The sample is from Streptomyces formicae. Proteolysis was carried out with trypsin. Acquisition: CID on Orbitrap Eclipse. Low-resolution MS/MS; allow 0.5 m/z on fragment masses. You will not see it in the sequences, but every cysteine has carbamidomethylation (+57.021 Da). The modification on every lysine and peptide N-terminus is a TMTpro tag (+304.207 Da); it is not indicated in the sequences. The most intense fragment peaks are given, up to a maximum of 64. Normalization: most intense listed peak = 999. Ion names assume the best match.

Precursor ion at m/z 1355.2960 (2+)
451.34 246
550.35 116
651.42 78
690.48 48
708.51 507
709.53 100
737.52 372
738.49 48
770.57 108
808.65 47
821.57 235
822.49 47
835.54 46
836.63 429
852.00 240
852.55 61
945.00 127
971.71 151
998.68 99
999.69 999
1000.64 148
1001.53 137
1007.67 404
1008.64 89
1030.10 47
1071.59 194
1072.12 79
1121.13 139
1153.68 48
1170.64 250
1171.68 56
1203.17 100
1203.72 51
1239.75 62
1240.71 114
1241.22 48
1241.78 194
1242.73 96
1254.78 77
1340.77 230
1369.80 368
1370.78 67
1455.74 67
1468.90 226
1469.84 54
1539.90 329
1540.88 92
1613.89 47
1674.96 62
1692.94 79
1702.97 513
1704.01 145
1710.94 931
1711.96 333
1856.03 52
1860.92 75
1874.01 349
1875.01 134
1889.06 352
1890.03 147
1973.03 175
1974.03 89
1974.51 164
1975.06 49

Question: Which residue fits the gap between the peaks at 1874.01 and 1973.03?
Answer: Here the gap is 99.02, a match for valine (V) with its residue mass of 99.07.

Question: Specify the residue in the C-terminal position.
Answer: K = lysine.

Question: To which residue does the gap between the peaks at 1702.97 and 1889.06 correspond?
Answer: The residue matching the gap of 186.09 is tryptophan (W), residue mass 186.08.

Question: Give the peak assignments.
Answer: y1 451.34 | y2 550.35 | y3 651.42 | y4 708.51 | y5 821.57 | y6 1007.67 | y7 1170.64 | y8 1241.78 | y9 1340.77 | y10 1455.74 | y12 1613.89 | y13 1710.94 | y14 1874.01 | y15 1973.03 | b1 737.52 | b2 836.63 | b3 999.69 | b6 1254.78 | b7 1369.80 | b8 1468.90 | b9 1539.90 | b10 1702.97 | b10++ 852.00 | b11 1889.06 | b11++ 945.00 | b13++ 1030.10 | y4-H2O 690.48 | y13-H2O 1692.94 | y14-H2O 1856.03 | a2 808.65 | a3 971.71 | a10 1674.96 | b1 iso1 738.49 | y5 iso1 822.49 | b3 iso1 1000.64 | y6 iso1 1008.64 | y7 iso1 1171.68 | y8 iso1 1242.73 | b7 iso1 1370.78 | b8 iso1 1469.84 | b9 iso1 1540.88 | b10 iso1 1704.01 | y13 iso1 1711.96 | y14 iso1 1875.01 | b11 iso1 1890.03 | y15 iso1 1974.03

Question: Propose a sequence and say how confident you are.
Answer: KVYPGTDVAYWIGTVK
Certainty: 0.99

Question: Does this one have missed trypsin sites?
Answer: 1 missed, following K1.

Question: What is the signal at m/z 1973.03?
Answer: The signal at m/z 1973.03 is annotated y15: the last 15 residues (VYPGTDVAYWIGTVK), charge 1+.

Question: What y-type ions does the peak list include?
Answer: y1, y2, y3, y4, y5, y6, y7, y8, y9, y10, y12, y13, y14 and y15.

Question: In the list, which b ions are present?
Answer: b1, b2, b3, b6, b7, b8, b9, b10, b11 and b13.